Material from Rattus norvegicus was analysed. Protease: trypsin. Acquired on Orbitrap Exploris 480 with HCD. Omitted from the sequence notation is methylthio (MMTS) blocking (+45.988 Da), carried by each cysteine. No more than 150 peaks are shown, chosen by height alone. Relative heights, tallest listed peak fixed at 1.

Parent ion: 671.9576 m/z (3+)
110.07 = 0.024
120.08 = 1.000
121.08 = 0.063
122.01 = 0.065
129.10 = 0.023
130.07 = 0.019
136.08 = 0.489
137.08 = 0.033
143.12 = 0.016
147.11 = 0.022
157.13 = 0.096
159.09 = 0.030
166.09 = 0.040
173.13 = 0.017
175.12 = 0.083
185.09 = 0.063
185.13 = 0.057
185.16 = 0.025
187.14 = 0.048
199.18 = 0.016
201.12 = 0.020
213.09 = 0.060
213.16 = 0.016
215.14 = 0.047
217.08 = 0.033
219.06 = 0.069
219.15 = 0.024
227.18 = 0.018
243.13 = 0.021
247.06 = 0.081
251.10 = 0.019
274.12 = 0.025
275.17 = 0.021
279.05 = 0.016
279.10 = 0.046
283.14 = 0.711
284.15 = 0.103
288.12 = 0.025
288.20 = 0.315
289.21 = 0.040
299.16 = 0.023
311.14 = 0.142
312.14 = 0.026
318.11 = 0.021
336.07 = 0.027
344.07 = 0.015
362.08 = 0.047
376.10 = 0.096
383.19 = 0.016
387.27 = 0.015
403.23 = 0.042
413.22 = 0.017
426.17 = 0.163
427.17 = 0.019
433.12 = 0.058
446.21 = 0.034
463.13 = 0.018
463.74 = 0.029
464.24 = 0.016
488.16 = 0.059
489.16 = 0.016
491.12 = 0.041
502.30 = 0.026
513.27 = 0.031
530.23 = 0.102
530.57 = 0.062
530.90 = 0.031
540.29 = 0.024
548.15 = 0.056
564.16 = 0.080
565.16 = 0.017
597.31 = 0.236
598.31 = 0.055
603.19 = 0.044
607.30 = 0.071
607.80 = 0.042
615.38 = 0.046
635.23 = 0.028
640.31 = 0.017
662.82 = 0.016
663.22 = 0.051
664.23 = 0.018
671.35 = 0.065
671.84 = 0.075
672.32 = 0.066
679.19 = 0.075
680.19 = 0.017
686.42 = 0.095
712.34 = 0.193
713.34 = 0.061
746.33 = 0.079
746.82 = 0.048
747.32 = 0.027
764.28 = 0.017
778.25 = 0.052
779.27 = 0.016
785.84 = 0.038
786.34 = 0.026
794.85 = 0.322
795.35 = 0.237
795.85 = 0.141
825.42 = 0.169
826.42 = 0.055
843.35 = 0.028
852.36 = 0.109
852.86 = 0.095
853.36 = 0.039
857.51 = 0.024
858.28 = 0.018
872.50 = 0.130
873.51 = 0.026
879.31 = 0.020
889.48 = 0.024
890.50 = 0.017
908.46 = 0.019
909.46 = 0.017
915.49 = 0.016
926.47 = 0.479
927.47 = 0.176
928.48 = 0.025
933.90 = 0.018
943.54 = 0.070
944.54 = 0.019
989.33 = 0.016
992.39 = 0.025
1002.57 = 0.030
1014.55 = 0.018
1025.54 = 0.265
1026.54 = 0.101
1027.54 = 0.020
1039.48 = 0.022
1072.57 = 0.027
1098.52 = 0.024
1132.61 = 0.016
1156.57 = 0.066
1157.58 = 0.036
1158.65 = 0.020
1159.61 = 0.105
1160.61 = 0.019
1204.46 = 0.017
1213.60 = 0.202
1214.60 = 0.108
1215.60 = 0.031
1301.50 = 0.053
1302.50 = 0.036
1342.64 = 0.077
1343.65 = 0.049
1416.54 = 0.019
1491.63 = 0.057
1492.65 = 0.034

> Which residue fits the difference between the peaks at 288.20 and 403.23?
The gap amounts to 115.03; the matching residue is aspartate (D) at residue mass 115.03.

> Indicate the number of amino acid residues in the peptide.
17 residues.

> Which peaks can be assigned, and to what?
y1 175.12; y2 288.20; y3 403.23; y4 540.29; y5 597.31; y5++ 299.16; y6 712.34; y7 825.42; y7++ 413.22; y8 926.47; y8++ 463.74; y9 1025.54; y9++ 513.27; y10 1156.57; y11 1213.60; y11++ 607.30; y12 1342.64; y13 1491.63; y13++ 746.33; y14++ 794.85; y14+++ 530.23; y15++ 852.36; y16++ 933.90; b2 311.14; b3 426.17; b7 858.28; y8-H2O 908.46; y12-H2O++ 662.82; y14-H2O++ 785.84; a2 283.14; int(VT-CO) 173.13; int(DP-CO) 185.09; int(TL-CO) 187.14; int(VT) 201.12; int(DP) 213.09; int(TL) 215.14; int(PC-CO) 219.06; int(PC) 247.06; int(YD-CO) 251.10; int(CE) 279.05; int(YD) 279.10; int(EGM) 318.11; int(CEG) 336.07; int(DPC) 362.08; int(PCE) 376.10; int(PCEG) 433.12; int(DPCE) 491.12; int(PCEGM) 564.16; H immonium 110.07; F immonium 120.08; Y immonium 136.08; F immonium isotope 121.08; Y immonium isotope 137.08; a2 isotope 284.15; y2 isotope 289.21; b2 isotope 312.14; b3 isotope 427.17; y8++ isotope 464.24; y14+++ isotope 530.57; y14+++ 2nd isotope 530.90; int(PCEGM) isotope 565.16; y5 isotope 598.31; y11++ isotope 607.80; y6 isotope 713.34; y13++ isotope 746.82; y13++ 2nd isotope 747.32; y14-H2O++ isotope 786.34; y14++ isotope 795.35; y14++ 2nd isotope 795.85; y7 isotope 826.42; y15++ isotope 852.86; y8-H2O isotope 909.46; y8 isotope 927.47; y8 2nd isotope 928.48; y9 isotope 1026.54; y9 2nd isotope 1027.54; y10 isotope 1157.58; y11 isotope 1214.60; y11 2nd isotope 1215.60; y12 isotope 1343.65; y13 isotope 1492.65

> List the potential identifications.
FYDPCEGMVTLDGHDIR, probability 0.99